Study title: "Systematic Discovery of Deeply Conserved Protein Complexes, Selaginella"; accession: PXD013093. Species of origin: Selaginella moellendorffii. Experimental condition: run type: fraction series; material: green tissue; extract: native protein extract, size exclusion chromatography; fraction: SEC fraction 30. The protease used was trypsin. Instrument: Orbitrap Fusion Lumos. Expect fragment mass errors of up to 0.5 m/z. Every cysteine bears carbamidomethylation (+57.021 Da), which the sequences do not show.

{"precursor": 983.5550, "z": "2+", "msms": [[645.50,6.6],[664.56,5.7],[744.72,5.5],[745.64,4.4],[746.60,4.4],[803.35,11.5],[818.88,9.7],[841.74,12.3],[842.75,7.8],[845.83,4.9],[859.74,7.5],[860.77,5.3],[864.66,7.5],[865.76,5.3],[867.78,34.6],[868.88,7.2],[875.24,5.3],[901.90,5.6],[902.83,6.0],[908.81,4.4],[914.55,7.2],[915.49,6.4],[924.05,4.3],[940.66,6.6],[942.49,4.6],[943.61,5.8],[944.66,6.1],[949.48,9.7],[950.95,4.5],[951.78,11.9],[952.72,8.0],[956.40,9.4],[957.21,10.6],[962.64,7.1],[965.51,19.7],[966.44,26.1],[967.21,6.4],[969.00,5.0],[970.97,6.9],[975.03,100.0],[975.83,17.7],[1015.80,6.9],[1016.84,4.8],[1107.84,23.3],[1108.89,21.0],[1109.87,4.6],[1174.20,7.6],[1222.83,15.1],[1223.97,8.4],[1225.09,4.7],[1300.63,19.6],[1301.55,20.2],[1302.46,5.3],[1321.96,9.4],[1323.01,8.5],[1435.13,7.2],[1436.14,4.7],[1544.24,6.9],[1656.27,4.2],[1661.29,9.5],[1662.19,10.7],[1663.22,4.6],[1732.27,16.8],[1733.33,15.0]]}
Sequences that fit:
#1 HPALLLVDGVSSIGAIEFK (prob. 99%)
Modified residues: none
Elemental formula: C91H148N22O26
Calculated mass: 1965.0935 Da
Explained intensity: 47%
Backbone bonds with an ion: 10 of 18
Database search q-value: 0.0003
Observed mass: 1965.095 Da
Residues the ladder does not order: H1-P2, G9-V10, S12-I13, G14-I16, E17-K19
Peak annotations:
645.50,b6
664.56,y6
744.72,b7
841.74,b8-H2O
859.74,b8
860.77,b8 13C
864.66,y8
865.76,y8 13C
951.78,y9
952.72,y9 13C
975.03,precursor-H2O²⁺
1015.80,b10
1016.84,b10 13C
1107.84,y11
1222.83,y12
1223.97,y12 13C
1321.96,y13
1323.01,y13 13C
1435.13,y14
1436.14,y14 13C
1544.24,b16
1661.29,y16
1662.19,y16 13C
1732.27,y17
1733.33,y17 13C